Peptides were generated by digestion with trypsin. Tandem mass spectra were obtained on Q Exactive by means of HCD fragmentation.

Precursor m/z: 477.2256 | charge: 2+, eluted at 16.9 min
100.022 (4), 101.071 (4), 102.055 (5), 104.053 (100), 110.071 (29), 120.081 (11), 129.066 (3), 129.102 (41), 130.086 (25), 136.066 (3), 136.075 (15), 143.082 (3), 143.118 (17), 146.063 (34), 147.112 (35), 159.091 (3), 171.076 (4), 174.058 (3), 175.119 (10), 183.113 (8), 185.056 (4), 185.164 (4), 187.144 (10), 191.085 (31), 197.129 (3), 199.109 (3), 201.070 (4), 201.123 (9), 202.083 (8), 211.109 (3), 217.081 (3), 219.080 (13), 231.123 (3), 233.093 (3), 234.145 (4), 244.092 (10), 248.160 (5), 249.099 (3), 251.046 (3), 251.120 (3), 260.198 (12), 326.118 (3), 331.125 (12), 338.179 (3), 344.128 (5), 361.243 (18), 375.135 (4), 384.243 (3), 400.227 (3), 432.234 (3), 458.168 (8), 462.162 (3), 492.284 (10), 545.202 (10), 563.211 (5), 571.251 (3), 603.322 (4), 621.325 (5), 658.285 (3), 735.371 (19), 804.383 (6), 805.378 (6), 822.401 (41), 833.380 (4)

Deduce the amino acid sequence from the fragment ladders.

Taking the precursor at m/z 477.2256 with its charge of 2+, we get a neutral mass of 952.437 Da.

We read the y series from the C-terminus, starting from water plus a proton (19.018):
y1 147.112: +128.094 = K
y2 260.198: +113.086 = L/I
y3 361.243: +101.045 = T
y4 492.284: +131.041 = M
y5 621.325: +129.041 = E
y6 735.371: +114.046 = N
y7 822.401: +87.030 = S
MH+ minus the last y ion: 131.04 = M

From the N-terminus, the b series, with one proton (1.007) as its origin:
b2 219.080: +218.073 = a gap that may be A + M(+15.99), or M + S (this step gives no order)
b4 462.162: +243.082 = a gap that may be D + Q, or E + N, or G + W (this step gives no order)

The matched peptide is MSNEMTIK, calculated mass 952.436 Da. Telling L from I takes more than these masses.

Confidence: 99%
Peak identities:
ion	m/z
imm M	104.053
y1-H2O	129.102
y7	822.401
y1	147.112
a2	191.085
y1-NH3	130.086
y6	735.371
y3	361.243
b2	219.080
y2	260.198
int(SNE)	331.125
int(NE)	244.092
y4	492.284
int(SN)	202.083
y7-NH3	805.378
y7-H2O	804.383
y5	621.325
imm E	102.055
b2-H2O	201.070
y5-H2O	603.322
int(NEM)	375.135
int(MT)	233.093
b4	462.162